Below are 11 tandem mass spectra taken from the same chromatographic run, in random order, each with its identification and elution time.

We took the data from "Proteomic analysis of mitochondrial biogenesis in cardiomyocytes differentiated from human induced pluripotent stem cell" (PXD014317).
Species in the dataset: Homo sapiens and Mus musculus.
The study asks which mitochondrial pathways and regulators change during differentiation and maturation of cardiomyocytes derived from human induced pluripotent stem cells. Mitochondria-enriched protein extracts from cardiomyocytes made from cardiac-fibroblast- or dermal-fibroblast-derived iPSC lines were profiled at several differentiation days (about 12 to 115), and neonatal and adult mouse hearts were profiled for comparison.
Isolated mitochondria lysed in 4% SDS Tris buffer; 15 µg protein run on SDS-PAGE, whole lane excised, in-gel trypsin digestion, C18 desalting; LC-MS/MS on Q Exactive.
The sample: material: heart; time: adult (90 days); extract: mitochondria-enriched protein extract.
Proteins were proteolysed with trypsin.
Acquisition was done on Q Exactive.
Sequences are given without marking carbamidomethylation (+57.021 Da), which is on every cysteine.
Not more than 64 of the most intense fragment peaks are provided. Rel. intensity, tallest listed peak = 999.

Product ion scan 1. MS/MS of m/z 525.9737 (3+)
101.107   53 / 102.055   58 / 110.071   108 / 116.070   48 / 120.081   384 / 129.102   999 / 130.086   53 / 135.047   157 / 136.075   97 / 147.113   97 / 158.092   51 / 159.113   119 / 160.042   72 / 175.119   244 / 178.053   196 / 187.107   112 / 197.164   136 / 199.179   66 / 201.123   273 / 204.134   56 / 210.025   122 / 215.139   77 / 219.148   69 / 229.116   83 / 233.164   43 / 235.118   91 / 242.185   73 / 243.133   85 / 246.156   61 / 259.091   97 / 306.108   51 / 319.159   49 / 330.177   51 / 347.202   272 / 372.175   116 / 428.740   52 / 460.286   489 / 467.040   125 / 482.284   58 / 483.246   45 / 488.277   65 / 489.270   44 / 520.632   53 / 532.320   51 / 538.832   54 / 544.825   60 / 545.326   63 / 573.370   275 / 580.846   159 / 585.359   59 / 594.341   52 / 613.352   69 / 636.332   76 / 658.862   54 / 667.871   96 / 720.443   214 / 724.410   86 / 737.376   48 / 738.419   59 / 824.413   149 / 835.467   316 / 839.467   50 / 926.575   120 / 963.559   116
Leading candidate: KIEEIKDFLLTAR - 0.99
Assigned peaks: 460.286 is y4 | 120.081 is imm(F) | 835.467 is y7 | 573.370 is y5 | 347.202 is y3 | 175.119 is y1 | 720.443 is y6 | 963.559 is y8 | 372.175 is int IEE | 259.091 is int EE | 667.871 is y11^2 | 724.410 is y12^2 | 243.133 is int IE | 215.139 is int LT | 242.185 is b2 | 613.352 is b5 | 246.156 is y2 | 585.359 is a5 | 482.284 is y8^2 | 102.055 is imm(E) | 658.862 is y11-18^2 | 101.107 is a1 | 594.341 is y10-18^2 | 428.740 is b7^2 | 330.177 is y3-17 | 158.092 is y1-17 | 483.246 is b4-17 | 489.270 is int DFLL
tR = 138.9 min

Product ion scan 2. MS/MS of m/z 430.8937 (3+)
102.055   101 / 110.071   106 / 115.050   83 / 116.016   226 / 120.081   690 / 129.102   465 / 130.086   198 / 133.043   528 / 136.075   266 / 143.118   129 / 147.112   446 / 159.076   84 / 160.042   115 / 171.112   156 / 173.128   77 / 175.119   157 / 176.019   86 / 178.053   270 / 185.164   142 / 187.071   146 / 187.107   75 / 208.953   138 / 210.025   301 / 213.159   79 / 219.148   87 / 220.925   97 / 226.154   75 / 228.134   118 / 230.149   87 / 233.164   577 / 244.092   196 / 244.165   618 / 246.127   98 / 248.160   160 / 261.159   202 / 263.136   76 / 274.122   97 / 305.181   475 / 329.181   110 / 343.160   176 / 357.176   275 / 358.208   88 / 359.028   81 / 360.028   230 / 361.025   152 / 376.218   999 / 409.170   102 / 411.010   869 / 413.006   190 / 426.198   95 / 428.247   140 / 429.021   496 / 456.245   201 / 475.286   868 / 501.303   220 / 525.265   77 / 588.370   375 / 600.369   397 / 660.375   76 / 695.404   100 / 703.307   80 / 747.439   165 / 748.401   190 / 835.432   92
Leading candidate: LGGEVSCLVAGTK - 0.99
Assigned peaks: 376.218 is y4 | 475.286 is y5 | 133.043 is imm(C(cam)) | 305.181 is y3 | 129.102 is y1-18 | 147.112 is y1 | 588.370 is y6 | 357.176 is b4 | 456.245 is b5 | 130.086 is y1-17 | 244.092 is int GGE | 748.401 is y7 | 343.160 is int GGEV | 248.160 is y2 | 171.112 is b2 | 428.247 is a5 | 143.118 is a2 | 228.134 is b3 | 329.181 is a4 | 102.055 is imm(E) | 835.432 is y8 | 358.208 is y4-18 | 230.149 is y2-18 | 703.307 is b7 | 525.265 is b6-18
tR = 111.3 min

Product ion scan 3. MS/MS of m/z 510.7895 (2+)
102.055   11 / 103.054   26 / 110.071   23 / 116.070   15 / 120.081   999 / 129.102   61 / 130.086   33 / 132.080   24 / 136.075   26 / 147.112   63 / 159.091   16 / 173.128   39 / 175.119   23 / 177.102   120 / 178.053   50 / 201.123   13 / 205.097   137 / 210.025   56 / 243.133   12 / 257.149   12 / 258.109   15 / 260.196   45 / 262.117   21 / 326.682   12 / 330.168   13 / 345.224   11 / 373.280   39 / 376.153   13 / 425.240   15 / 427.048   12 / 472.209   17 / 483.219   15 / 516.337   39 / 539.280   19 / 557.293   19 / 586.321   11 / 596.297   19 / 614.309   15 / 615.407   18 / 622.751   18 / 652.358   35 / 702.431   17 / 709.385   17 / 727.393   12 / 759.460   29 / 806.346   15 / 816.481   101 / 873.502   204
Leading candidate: GFGIGSEILK - 0.95
Assigned peaks: 120.081 is imm(F) | 205.097 is b2 | 177.102 is a2 | 816.481 is y8 | 147.112 is y1 | 129.102 is y1-18 | 260.196 is y2 | 373.280 is y3 | 130.086 is y1-17 | 759.460 is y7 | 262.117 is b3 | 330.168 is int SEI | 243.133 is int EI | 102.055 is imm(E)
tR = 121.7 min

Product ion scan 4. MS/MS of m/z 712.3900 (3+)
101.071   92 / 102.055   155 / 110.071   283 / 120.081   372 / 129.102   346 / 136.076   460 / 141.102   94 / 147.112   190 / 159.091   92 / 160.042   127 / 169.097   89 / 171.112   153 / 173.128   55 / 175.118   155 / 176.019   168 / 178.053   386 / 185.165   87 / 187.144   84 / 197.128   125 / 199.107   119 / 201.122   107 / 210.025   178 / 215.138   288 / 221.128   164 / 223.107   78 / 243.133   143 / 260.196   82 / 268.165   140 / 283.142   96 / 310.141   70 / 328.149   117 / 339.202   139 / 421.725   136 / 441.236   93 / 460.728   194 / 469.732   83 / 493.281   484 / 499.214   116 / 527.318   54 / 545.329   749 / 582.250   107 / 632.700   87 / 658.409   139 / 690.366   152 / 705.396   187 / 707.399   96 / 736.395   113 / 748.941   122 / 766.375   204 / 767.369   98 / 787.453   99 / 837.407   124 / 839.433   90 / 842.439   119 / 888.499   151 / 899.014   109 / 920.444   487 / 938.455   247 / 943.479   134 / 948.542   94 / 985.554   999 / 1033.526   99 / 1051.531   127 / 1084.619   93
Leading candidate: APVAPSNEATIVPTEIPTSLK - 0.99
Assigned peaks: 985.554 is y9 | 545.329 is y5 | 920.444 is b10-18 | 493.281 is y9^2 | 129.102 is y1-18 | 215.138 is int TI | 938.455 is b10 | 766.375 is b8 | 147.112 is y1 | 102.055 is imm(E) | 171.112 is int VA | 888.499 is y8 | 243.133 is int EI | 268.165 is b3 | 658.409 is y6 | 339.202 is b4 | 1051.531 is b11 | 197.128 is int PV | 837.407 is b9 | 199.107 is int PT | 328.149 is int PTE | 499.214 is int PSNEA | 201.122 is int SL | 1033.526 is b11-18 | 787.453 is y7 | 141.102 is a2 | 441.236 is int PTEI | 1084.619 is y10 | 169.097 is b2 | 187.144 is int TI-28 | 260.196 is y2 | 310.141 is int PTE-18 | 173.128 is int SL-28 | 527.318 is y5-18
tR = 166.6 min

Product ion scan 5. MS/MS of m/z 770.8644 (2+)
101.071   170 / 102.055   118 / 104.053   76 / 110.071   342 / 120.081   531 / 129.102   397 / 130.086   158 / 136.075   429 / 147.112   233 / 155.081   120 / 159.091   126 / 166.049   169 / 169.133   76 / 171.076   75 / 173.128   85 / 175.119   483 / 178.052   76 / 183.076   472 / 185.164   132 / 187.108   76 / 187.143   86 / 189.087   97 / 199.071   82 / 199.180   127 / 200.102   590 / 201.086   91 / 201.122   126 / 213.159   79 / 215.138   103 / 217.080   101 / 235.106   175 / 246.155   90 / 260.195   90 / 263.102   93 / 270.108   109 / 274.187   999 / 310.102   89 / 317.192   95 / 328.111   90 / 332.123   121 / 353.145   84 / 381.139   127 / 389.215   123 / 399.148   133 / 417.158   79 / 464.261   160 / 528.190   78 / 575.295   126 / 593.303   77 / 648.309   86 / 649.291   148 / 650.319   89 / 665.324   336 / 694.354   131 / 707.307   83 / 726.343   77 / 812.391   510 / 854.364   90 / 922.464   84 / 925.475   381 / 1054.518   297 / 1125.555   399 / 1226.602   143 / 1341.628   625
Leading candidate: AQDTAELFFEDVR - 0.99
Assigned peaks: 274.187 is y2 | 1341.628 is y11 | 200.102 is b2 | 120.081 is imm(F) | 812.391 is y6 | 175.119 is y1 | 183.076 is b2-17 | 1125.555 is y9 | 925.475 is y7 | 665.324 is y5 | 1054.518 is y8 | 101.071 is imm(Q) | 1226.602 is y10 | 399.148 is b4-17 | 389.215 is y3 | 102.055 is imm(E) | 217.080 is int DT | 189.087 is int DT-28 | 201.086 is int AE | 199.071 is int DT-18 | 417.158 is int DTAE | 726.343 is y12-18^2
tR = 179.9 min

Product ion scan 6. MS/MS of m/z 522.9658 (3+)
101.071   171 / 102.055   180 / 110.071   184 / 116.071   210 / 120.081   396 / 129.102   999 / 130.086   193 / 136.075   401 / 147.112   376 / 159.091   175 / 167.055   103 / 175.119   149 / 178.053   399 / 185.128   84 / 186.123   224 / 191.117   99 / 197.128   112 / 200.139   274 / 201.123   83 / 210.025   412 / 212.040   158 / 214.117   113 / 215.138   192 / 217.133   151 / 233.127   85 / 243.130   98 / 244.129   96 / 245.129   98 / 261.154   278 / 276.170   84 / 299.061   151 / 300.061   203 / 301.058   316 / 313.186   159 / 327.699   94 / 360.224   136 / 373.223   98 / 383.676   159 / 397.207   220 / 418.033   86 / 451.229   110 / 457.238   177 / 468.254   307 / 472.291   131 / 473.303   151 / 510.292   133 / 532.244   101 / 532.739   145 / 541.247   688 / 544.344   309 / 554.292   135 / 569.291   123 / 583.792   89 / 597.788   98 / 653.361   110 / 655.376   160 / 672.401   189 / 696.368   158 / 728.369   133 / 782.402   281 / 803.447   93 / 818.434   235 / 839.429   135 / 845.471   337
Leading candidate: NVKDPVEIQALVNK - 0.99
Assigned peaks: 129.102 is y1-18 | 147.112 is y1 | 544.344 is y5 | 782.402 is b7 | 261.154 is y2 | 186.123 is a2 | 130.086 is y1-17 | 672.401 is y6 | 102.055 is imm(E) | 457.238 is b4 | 101.071 is imm(Q) | 655.376 is y6-17 | 313.186 is int IQA | 473.303 is y4 | 360.224 is y3 | 554.292 is b5 | 214.117 is b2 | 653.361 is b6 | 244.129 is y2-17
tR = 115.5 min

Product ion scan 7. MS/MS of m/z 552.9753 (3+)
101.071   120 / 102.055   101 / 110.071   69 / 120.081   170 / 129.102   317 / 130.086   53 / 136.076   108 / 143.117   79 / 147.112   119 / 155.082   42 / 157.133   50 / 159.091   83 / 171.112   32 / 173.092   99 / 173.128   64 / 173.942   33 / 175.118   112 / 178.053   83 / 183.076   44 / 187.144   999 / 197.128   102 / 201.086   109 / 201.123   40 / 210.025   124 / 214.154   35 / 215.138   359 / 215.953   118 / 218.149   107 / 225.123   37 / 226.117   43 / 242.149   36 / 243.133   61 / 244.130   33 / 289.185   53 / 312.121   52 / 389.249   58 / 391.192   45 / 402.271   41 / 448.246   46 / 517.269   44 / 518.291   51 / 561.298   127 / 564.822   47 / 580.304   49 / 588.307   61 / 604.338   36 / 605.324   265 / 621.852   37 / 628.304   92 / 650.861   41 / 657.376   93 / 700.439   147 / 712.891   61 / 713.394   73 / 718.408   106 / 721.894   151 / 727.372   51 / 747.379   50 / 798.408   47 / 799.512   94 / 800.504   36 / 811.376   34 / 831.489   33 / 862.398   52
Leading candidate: TLEAEADKVGLQLAAK - 0.99
Assigned peaks: 187.144 is a2 | 215.138 is b2 | 129.102 is y1-18 | 721.894 is y14^2 | 700.439 is y7 | 101.071 is imm(Q) | 147.112 is y1 | 201.086 is int EA | 218.149 is y2 | 197.128 is b2-18 | 102.055 is imm(E) | 173.092 is int EA-28 | 799.512 is y8 | 657.376 is y13^2 | 143.117 is int GL-28 | 713.394 is y14-18^2 isotope | 243.133 is int LE | 712.891 is y14-18^2 | 130.086 is y1-17 | 289.185 is y3 | 183.076 is int EA-18 | 402.271 is y4 | 201.123 is y2-17 | 225.123 is int LE-18 | 621.852 is y12^2 | 242.149 is int LQ | 214.154 is int LQ-28 | 244.130 is int DK | 171.112 is int GL
tR = 131.1 min

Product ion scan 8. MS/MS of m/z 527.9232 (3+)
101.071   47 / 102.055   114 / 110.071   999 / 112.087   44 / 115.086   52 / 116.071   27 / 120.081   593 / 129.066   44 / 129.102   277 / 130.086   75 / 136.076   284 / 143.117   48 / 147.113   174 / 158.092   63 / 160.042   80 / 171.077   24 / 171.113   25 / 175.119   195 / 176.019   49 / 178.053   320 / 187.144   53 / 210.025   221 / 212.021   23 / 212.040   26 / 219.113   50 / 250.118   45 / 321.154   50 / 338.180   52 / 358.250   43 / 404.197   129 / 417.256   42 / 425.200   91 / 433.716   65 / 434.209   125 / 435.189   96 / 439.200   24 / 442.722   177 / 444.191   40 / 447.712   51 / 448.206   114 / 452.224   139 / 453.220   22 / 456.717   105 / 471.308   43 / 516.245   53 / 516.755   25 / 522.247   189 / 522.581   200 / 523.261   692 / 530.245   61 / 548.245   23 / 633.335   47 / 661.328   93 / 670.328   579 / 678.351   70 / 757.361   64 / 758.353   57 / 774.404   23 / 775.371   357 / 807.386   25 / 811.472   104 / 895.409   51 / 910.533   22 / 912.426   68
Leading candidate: EDRFLNHFANYR - 0.99
Assigned peaks: 110.071 is imm(H) | 523.261 is y4 | 120.081 is imm(F) | 670.328 is y5 | 775.371 is b6 | 136.076 is imm(Y) | 522.581 is precursor-17^3 isotope | 175.119 is y1 | 522.247 is precursor-17^3 | 452.224 is y3 | 404.197 is y6^2 | 448.206 is b7-17^2 | 102.055 is a1 | 456.717 is b7^2 | 661.328 is b5 | 912.426 is b7 | 757.361 is b6-18 | 158.092 is y1-17 | 338.180 is y2 | 447.712 is b7-18^2 | 895.409 is b7-17 | 219.113 is int FA | 321.154 is y2-17 | 633.335 is a5 | 112.087 is imm(R-17) | 807.386 is y6 | 548.245 is b4
tR = 98.2 min

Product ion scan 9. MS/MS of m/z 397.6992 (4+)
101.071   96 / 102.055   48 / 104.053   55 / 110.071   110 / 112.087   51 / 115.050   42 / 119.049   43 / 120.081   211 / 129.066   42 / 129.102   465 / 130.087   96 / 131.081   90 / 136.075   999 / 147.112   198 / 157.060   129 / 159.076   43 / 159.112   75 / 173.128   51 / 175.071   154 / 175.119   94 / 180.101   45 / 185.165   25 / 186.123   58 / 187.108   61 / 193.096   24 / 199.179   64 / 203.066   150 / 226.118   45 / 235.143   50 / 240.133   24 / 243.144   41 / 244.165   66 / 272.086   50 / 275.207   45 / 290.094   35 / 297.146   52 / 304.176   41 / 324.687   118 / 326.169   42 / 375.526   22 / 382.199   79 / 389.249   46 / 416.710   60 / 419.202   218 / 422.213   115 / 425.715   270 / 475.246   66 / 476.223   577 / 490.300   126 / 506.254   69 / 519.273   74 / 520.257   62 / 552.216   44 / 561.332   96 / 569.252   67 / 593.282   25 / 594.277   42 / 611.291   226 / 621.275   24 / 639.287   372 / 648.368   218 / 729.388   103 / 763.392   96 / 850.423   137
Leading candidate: RFDGYVSDSATNKK - 0.99
Assigned peaks: 136.075 is imm(Y) | 476.223 is b4 | 129.102 is y1-18 | 639.287 is b5 | 425.715 is y8^2 | 611.291 is a5 | 419.202 is b3 | 648.368 is y6 | 120.081 is imm(F) | 147.112 is y1 | 175.071 is int SD-28 | 203.066 is int SD | 850.423 is y8 | 490.300 is y4 | 324.687 is y6^2 | 763.392 is y7 | 561.332 is y5 | 130.087 is y1-17 | 131.081 is int SA-28 | 382.199 is y7^2 | 159.112 is int VS-28 | 475.246 is y9^2 | 187.108 is int VS | 416.710 is y8-18^2 | 112.087 is imm(R-17) | 389.249 is y3 | 275.207 is y2 | 159.076 is int SA | 304.176 is b2 | 243.144 is int NK | 621.275 is b5-18
tR = 42.0 min

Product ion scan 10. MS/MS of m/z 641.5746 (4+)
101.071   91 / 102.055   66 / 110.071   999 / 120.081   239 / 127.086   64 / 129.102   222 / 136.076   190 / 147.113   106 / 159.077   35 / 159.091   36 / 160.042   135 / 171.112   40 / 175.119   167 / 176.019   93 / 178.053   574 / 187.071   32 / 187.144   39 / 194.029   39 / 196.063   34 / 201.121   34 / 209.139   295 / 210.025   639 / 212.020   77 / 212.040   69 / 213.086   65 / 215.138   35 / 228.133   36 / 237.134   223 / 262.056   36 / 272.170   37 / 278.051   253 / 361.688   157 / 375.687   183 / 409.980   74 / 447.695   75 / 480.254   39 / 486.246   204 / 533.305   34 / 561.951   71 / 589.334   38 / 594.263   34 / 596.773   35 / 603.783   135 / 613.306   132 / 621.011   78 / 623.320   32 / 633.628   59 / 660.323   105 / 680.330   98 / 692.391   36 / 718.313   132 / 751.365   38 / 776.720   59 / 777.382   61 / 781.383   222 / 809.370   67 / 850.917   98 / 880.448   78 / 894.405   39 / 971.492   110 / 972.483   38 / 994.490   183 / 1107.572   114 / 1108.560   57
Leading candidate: HVVGYGHLGDGNLHLNVTAEAFSR - 0.99
Assigned peaks: 110.071 is imm(H) | 209.139 is a2 | 120.081 is imm(F) | 237.134 is b2 | 781.383 is y7 | 486.246 is b14^3 | 136.076 is imm(Y) | 375.687 is b7^2 | 994.490 is y9 | 175.119 is y1 | 603.783 is b12^2 | 613.306 is b6 | 1107.572 is y10 | 660.323 is b13^2 | 850.917 is y16^2 | 680.330 is y6 | 880.448 is y8 | 561.951 is b16^3 | 102.055 is imm(E) | 171.112 is int LG | 480.254 is y4 | 228.133 is int NL | 201.121 is int VT
tR = 132.4 min

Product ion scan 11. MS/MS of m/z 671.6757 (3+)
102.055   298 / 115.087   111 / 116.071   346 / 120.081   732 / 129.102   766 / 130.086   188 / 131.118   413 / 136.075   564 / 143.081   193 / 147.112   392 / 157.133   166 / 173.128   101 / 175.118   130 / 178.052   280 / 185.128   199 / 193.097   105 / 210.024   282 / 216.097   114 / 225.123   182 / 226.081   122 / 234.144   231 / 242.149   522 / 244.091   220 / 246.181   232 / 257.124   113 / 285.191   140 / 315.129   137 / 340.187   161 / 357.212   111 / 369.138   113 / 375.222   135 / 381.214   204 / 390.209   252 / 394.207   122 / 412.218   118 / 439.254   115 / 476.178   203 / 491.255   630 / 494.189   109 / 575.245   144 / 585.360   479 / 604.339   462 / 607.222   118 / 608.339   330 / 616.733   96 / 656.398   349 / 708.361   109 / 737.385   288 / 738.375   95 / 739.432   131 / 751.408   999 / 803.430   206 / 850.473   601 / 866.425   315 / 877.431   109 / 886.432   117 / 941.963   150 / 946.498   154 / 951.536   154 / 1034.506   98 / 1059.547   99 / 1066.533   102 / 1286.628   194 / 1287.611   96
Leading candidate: LQEDLKGYSIEEGGLFSK - 0.99
Assigned peaks: 129.102 is y1-18 | 120.081 is imm(F) | 136.075 is imm(Y) | 242.149 is b2 | 147.112 is y1 | 608.339 is y6 | 866.425 is y8 | 102.055 is imm(E) | 737.385 is y7 | 234.144 is y2 | 244.091 is int EGG | 381.214 is y3 | 1286.628 is y12 | 130.086 is y1-17 | 225.123 is b2-17 | 941.963 is y17-17^2 | 226.081 is int EGG-18 | 886.432 is y16^2 | 357.212 is int DLK | 877.431 is y16-18^2 | 1066.533 is y10 | 1034.506 is b9
tR = 149.5 min